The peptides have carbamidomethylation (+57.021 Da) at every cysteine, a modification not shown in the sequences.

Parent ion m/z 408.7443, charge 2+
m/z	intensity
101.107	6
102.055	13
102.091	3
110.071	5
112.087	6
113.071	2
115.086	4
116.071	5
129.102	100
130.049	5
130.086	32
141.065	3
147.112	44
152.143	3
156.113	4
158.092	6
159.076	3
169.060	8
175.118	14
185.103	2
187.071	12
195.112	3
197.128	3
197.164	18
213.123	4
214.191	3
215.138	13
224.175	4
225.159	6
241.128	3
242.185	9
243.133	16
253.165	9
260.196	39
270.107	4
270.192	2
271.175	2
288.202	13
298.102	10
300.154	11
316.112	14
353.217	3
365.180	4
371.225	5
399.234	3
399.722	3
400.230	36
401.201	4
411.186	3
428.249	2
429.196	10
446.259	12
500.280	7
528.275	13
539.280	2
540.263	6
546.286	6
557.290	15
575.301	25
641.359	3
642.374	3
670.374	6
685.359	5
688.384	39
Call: KLEGELK (speculative); KIEGELK (speculative); KLEGEIK (speculative)
Leucine and isoleucine cannot be told apart here.
Precursor neutral mass: 815.474 Da
Fragment annotation under the best match: 147.112 y1+, 260.196 y2+, 446.259 y4+, 575.301 y5+, 688.384 y6+, 242.185 b2+, 371.225 b3+, 428.249 b4+, 557.290 b5+, 670.374 b6+, 129.102 y1-H2O+, 130.086 y1-NH3+, 224.175 b2-H2O+, 225.159 b2-NH3+, 353.217 b3-H2O+, 539.280 b5-H2O+, 540.263 b5-NH3+, 101.107 a1+, 214.191 a2+, 400.230 p-NH3++, 159.076 EG-CO internal, 169.060 EG-H2O internal, 187.071 EG internal, 215.138 LE-CO internal, 243.133 LE internal, 298.102 EGE-H2O internal, 300.154 LEG internal, 316.112 EGE internal, 429.196 LEGE internal, 102.055 E immonium

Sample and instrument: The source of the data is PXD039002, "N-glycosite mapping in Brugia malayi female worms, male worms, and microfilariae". This sample is of Brugia malayi origin. Worm lysis in SDS/DTT, FASP trypsin digestion, optional Fbs1-GYR N-glycopeptide enrichment, PNGase F deglycosylation in 18O water; nanoLC C18 (Aurora 25 cm) 180 min gradient, Q Exactive, top-10 stepped-energy HCD, technical triplicates. Experimental condition: material: whole worms; time: adult male; treatment: PNGase F deglycosylation in 18O water; extract: total tryptic peptides (no enrichment). Proteins were subjected to digestion with trypsin. The instrument used was Q Exactive.